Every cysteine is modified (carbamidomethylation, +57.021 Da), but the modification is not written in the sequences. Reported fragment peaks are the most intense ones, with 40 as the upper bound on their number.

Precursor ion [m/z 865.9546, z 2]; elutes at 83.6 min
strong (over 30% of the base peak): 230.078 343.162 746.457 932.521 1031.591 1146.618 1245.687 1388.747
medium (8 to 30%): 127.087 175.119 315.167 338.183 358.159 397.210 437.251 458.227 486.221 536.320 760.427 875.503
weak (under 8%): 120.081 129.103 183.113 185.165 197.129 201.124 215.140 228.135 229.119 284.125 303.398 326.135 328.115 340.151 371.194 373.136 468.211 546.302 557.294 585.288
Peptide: DGGIE(me)VDVGEPIVVYR
Probability: 0.90
Next best: none in contention
Modified residues: methylation on E5 | Formula: C77H123N19O26 | Precursor error: +3.5 ppm | Share of listed intensity explained: 86% | Cleavages seen: 12 of 15 | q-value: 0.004 | From protein: Elongation factor 2 (fusA, Q6LXI2) | Location: 455-470 | Taxon: Methanococcus maripaludis
Assignments:
m/z 175.119: y1 +R
m/z 338.183: y2 +Y
m/z 437.251: y3 +V
m/z 536.320: y4 +V
m/z 746.457: y6 +PI
m/z 875.503: y7 +E
m/z 932.521: y8 +G
m/z 1031.591: y9 +V
m/z 1146.618: y10 +D
m/z 1245.687: y11 +V
m/z 1388.747: y12 +E(me)
m/z 230.078: b3 +DGG
m/z 343.162: b4 +I
m/z 486.221: b5 +E(me)
m/z 585.288: b6 +V
m/z 468.211: b5-H2O
m/z 315.167: a4
m/z 458.227: a5
m/z 557.294: a6
m/z 228.135: internal GGI
m/z 284.125: internal GEP
m/z 340.151: internal E(me)VD-H2O
m/z 358.159: internal E(me)VD
m/z 371.194: internal GGIE(me)
m/z 397.210: internal GEPI

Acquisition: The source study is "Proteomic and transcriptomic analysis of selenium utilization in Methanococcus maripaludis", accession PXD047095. Taxon: Methanococcus maripaludis. Conditions of this sample: strain: JJ (DSM 2067); genome: CP026606; material: cells; medium: McSe medium. Protease for the digest: trypsin. Instrument: Q Exactive; fragmentation: HCD.